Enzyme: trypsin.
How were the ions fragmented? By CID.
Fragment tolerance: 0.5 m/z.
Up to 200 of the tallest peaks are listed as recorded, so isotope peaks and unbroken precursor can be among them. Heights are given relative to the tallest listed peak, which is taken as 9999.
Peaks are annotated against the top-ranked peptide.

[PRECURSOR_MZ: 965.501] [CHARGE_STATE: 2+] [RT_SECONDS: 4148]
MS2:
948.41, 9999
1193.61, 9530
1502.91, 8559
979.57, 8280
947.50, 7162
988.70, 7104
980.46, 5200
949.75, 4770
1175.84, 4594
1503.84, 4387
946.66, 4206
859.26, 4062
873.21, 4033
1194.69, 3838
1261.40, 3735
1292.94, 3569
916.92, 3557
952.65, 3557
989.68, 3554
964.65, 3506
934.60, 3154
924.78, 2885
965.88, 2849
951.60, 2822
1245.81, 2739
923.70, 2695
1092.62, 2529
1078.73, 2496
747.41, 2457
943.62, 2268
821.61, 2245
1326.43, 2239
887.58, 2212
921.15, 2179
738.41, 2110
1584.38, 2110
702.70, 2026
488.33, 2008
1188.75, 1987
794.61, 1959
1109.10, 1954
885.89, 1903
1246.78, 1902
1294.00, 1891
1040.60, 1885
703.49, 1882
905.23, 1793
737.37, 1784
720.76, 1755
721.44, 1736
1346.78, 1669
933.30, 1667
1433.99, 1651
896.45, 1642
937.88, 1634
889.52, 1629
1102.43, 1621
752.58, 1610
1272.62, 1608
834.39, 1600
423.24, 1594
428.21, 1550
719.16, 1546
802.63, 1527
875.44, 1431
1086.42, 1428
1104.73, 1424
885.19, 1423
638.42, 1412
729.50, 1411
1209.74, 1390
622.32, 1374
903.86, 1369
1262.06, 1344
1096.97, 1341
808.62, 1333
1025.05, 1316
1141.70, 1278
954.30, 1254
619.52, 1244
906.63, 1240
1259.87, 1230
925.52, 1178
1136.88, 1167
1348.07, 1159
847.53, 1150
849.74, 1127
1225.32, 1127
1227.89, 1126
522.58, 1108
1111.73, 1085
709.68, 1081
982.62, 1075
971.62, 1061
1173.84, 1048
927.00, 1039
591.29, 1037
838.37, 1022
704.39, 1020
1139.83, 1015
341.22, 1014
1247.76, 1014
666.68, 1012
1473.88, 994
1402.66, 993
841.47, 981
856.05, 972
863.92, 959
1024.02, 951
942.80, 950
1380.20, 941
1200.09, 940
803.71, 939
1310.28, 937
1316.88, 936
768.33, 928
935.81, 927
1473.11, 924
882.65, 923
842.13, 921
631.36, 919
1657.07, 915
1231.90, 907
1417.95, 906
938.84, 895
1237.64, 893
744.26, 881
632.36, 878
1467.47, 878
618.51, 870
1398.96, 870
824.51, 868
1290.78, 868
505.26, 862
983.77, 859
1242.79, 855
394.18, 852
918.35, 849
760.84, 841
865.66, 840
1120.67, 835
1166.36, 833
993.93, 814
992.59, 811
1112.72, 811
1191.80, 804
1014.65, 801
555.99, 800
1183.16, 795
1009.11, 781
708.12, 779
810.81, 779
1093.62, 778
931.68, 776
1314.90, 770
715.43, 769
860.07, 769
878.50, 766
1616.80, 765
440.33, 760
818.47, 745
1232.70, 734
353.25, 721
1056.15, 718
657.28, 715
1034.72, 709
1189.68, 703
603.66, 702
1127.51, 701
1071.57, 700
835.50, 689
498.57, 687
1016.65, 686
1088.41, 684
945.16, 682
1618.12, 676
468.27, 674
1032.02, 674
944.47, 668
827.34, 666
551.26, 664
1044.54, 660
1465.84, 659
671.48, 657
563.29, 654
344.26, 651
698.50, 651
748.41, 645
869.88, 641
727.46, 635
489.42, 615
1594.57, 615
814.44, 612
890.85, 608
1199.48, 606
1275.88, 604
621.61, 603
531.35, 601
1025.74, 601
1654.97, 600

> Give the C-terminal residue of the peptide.
Lysine, symbol K.

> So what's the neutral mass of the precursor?
1928.987 Da, where the mass equals 2 times (m/z − 1.00728).

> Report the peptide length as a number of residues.
18 residues long.

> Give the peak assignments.
428.21 b(4) | 531.35 y(5) | 618.51 y(6) | 638.42 b(6) | 729.50 y(7)-H2O | 737.37 b(7) | 747.41 y(7) | 748.41 y(7) isotope | 873.21 y(16)²⁺ | 878.50 y(8) | 934.60 b(9)-NH3 | 951.60 b(9) | 979.57 y(9) | 980.46 y(9) isotope | 1034.72 b(10)-H2O | 1092.62 y(10) | 1093.62 y(10) isotope | 1193.61 y(11) | 1194.69 y(11) isotope | 1292.94 y(12) | 1294.00 y(12) isotope | 1502.91 y(14) | 1503.84 y(14) isotope

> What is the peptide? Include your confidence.
ANQNPIVTITMESGDVIK
Posterior probability: 99%
Also possible: none close

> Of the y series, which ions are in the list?
y5, y6, y7, y8, y9, y10, y11, y12, y14 and y16.

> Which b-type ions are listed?
b4, b6, b7 and b9.